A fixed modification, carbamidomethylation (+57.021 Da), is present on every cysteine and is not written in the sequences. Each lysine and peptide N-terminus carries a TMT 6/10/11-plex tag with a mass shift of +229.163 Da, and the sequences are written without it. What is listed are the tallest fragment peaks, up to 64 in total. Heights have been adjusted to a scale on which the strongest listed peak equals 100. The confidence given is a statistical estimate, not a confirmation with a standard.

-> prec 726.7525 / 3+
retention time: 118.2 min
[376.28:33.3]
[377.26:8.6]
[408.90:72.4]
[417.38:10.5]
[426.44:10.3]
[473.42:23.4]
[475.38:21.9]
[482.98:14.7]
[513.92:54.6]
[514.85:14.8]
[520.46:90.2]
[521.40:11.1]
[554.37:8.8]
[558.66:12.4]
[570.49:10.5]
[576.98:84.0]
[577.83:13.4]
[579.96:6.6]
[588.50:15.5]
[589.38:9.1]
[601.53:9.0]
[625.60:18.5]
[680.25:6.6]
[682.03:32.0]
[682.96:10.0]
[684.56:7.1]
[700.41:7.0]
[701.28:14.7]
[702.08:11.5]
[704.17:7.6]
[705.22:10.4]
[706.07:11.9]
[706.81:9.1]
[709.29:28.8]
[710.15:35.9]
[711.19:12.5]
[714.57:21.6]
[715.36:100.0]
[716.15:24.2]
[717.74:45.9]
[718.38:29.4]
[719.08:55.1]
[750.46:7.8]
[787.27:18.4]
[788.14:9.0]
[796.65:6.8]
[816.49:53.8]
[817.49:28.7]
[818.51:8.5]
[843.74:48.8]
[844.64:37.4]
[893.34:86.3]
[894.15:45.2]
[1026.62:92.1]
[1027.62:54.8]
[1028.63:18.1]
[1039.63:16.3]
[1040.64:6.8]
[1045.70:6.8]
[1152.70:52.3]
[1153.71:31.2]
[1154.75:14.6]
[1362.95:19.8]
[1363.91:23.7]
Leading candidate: APVGPVTMGLPLPMDPK
Est. probability: 0.99
PTMs: only the fixed ones; Monoisotopic mass: 2177.2358 Da; Source protein: Nuclear receptor corepressor 2 (NCOR2, Q9Y618); Location: 1143-1159; Taxon: Homo sapiens; Stretches of unproven order: A1-G4, P5-V6, M8-G9, P13-M14
Interpreted peaks: 376.28 y1, 377.26 y1 13C, 408.90 y5^2, 426.44 b7^2, 473.42 y2, 482.98 b8-H2O^2, 513.92 y7^2, 520.46 b9^2, 554.37 b4, 570.49 y8^2, 576.98 b10^2, 588.50 y3, 625.60 b11^2, 682.03 b12^2, 706.07 y11-H2O^2, 715.36 y11^2, 750.46 b6, 816.49 y5, 817.49 y5 13C, 1026.62 y7, 1027.62 y7 13C, 1039.63 b9, 1040.64 b9 13C, 1152.70 b10, 1153.71 b10 13C, 1362.95 b12

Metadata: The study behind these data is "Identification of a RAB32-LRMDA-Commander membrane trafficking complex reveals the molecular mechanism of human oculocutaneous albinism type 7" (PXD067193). The sample is from Homo sapiens. Sample details: material: GFP-trap pulldown from cultured cells; treatment: GFP-trap pull-down; method: TMT 10plex, high-pH fractionated, SPS-MS3, Proteome Discoverer result file. The digest was prepared with trypsin. Peptide fragmentation: CID. Fragment m/z values are accurate only to about 0.5.